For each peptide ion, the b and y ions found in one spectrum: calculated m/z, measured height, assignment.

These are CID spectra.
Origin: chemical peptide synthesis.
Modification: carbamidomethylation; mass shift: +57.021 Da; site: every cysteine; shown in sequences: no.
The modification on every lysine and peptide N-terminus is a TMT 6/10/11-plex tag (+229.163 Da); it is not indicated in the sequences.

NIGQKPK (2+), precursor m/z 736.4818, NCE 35
344.213;380 <b1>,376.276;360 <y1>,457.297;260 <b2>,473.328;1000 <y2>,479.826;40 <y4^2>,500.321;290 <b5^2>,
508.337;130 <y5^2>,514.319;80 <b3>,548.848;30 <b6^2>,564.879;250 <y6^2>,642.377;580 <b4>,830.586;180 <y3>,
958.645;90 <y4>,999.635;630 <b5>,1015.666;610 <y5>,1096.688;100 <b6>,1128.750;240 <y6>

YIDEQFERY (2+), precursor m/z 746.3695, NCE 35
338.182;77 <y2>,393.234;132 <b1>,467.225;11 <y3>,506.318;88 <b2>,614.293;22 <y4>,621.345;1000 <b3>,
655.833;275 <b8^2>,750.387;44 <b4>,871.394;780 <y6>,878.446;165 <b5>,986.421;110 <y7>,1025.514;99 <b6>,
1099.505;110 <y8>,1154.557;165 <b7>

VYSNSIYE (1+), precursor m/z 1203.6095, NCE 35
492.302;150 <b2>,579.334;80 <b3>,693.377;180 <b4>,780.409;670 <b5>,875.378;390 <y7>,893.493;1000 <b6>,
1056.556;790 <b7>

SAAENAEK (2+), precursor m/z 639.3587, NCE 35
317.202;350 <b1>,345.703;20 <y4^2>,376.276;1000 <y1>,388.239;360 <b2>,410.224;30 <y5^2>,445.743;30 <y6^2>,
459.276;490 <b3>,481.261;30 <y7^2>,505.318;410 <y2>,576.355;810 <y3>,588.319;920 <b4>,690.398;770 <y4>,
702.362;500 <b5>,773.399;350 <b6>,819.441;430 <y5>,890.478;590 <y6>,902.442;850 <b7>,961.515;460 <y7>

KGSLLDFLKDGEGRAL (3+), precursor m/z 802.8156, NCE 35
294.218;20 <b1^2>,359.240;110 <y3>,416.262;150 <y4>,422.786;20 <b4^2>,479.328;20 <b5^2>,536.842;130 <b6^2>,
537.809;40 <y8^2>,545.304;80 <y5>,587.428;90 <b1>,594.351;30 <y9^2>,602.326;480 <y6>,610.376;50 <b7^2>,
644.450;140 <b2>,666.918;50 <b8^2>,667.885;550 <y10^2>,717.353;40 <y7>,725.399;40 <y11^2>,731.482;20 <b3>,
781.941;130 <y12^2>,844.566;30 <b4>,845.547;100 <b9^2>,881.999;20 <y14^2>,903.061;1000 <b10^2>,910.509;60 <y15^2>,
931.571;20 <b11^2>,957.650;30 <b5>,996.093;210 <b12^2>,1024.603;20 <b13^2>,1072.677;360 <b6>,1074.610;230 <y8>,
1138.172;30 <b15^2>,1332.829;20 <b8>,1334.763;30 <y10>,1449.790;40 <y11>